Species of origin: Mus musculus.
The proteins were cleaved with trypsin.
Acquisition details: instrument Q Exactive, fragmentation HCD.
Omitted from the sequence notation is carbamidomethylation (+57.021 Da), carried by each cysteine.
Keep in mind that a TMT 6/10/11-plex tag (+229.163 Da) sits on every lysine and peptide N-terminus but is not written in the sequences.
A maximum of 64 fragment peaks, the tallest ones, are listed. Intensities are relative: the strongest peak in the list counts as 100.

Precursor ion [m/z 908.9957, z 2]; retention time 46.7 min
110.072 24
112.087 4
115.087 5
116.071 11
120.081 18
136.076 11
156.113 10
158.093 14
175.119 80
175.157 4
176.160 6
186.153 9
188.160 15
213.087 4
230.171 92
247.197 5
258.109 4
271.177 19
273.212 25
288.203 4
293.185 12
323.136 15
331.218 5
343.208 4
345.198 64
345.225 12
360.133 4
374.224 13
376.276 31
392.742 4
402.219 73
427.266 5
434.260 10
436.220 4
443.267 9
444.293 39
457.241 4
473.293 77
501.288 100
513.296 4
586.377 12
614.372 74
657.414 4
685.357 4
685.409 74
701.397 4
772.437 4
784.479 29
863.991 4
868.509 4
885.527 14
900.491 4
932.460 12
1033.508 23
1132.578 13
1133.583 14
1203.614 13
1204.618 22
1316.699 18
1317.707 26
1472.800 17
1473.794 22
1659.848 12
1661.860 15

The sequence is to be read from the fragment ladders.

A neutral mass of 1815.977 Da follows from the precursor at m/z 908.9957 with charge 2+.

y ladder as read from the C-terminus, with water plus a proton (19.018) as the base:
y1 175.119: +156.101 = R
y2 288.203: +113.084 = L/I
y? 444.293: +156.090 = maybe R, or G + V; order not shown
y? 701.397: +257.104 = maybe A + W, or E + Q; order not shown
y? 772.437: +71.040 = A
y? 932.460: +160.023 = C(+57.02)
y? 1033.508: +101.048 = T
y? 1132.578: +99.070 = V
y? 1203.614: +71.036 = A
y? 1316.699: +113.085 = L/I
y? 1472.800: +156.101 = maybe R, or G + V; order not shown
Intact peptide (MH+) less the final y ion: 344.18 = D with the terminal +229.16

b ions read from the N-terminal end; the starting point is a proton (1.007):
b1 345.198: +344.191 = D with the terminal +229.16
b2 402.219: +57.021 = G
b3 501.288: +99.069 = V
b4 614.372: +113.084 = L/I
b5 685.409: +71.037 = A
b6 784.479: +99.070 = V
b7 885.527: +101.048 = T

Putting the steps together: DGVLAVTCA(257.104 Da)(156.090 Da)LR. This is not a full sequence. I and L are not distinguished.

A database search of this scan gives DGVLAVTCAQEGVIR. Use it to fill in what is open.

- QE: calculated 257.101, observed 257.104
- GV: calculated 156.090, observed 156.090
The peptide's calculated mass is 1815.972 Da.

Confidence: firm
Ion assignments:
m/z 501.29: b3
m/z 230.17: intact tag
m/z 175.12: y1
m/z 473.29: a3
m/z 614.37: b4
m/z 685.41: b5
m/z 402.22: b2
m/z 345.20: b1
m/z 444.29: y4
m/z 784.48: b6
m/z 1317.71: y12 M+1
m/z 1033.51: y9
m/z 1473.79: y14 M+1
m/z 271.18: y2-NH3
m/z 1316.70: y12
m/z 1472.80: y14
m/z 1133.58: y10 M+1
m/z 158.09: y1-NH3
m/z 885.53: b7
m/z 1203.61: y11
m/z 374.22: a2
m/z 1132.58: y10
m/z 932.46: y8
m/z 586.38: a4
m/z 427.27: y4-NH3
m/z 701.40: y6
m/z 258.11: internal-QE
m/z 112.09: imm(R-NH3)
m/z 360.13: internal-CAQ
m/z 657.41: a5
m/z 288.20: y2
m/z 772.44: y7